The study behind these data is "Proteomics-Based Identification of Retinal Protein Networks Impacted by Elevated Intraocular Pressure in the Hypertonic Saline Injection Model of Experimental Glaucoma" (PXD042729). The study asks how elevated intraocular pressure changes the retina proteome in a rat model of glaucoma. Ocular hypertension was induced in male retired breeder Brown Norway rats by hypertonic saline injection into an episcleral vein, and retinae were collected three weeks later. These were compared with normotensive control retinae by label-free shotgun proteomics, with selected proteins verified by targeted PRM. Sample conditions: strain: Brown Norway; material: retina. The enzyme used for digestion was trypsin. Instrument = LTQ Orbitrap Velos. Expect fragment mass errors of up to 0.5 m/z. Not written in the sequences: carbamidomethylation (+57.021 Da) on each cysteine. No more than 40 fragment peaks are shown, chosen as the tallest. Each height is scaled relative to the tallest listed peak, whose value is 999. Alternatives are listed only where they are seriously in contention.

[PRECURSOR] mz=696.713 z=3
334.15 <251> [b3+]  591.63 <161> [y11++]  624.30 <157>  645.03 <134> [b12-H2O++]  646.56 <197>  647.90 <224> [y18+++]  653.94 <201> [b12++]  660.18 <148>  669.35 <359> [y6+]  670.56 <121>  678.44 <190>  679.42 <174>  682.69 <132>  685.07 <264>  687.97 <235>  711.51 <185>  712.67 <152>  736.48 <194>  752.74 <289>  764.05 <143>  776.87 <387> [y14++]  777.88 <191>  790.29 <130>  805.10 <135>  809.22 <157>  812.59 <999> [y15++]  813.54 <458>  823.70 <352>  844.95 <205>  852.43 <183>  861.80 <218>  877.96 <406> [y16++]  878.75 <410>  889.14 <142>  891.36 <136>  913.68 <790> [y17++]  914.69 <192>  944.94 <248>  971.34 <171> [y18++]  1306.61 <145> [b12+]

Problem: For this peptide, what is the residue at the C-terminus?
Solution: Arginine, symbol R.

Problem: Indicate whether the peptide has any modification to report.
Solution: The answer is no.

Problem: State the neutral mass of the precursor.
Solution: 2087.117 Da, where the mass equals 3 times (m/z − 1.00728).

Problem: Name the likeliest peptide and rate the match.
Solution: FDAMAELETVKAIGPQLVR
Match confidence: very high, 99%
Lower-ranked matches: none found

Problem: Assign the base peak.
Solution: The ion y15++ gives the peak at m/z 812.59; it corresponds to the last 15 residues (AELETVKAIGPQLVR), charge 2+.

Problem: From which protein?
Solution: Retinol-binding protein 3 (Rbp3, G3V8Q4), residues 746 to 764.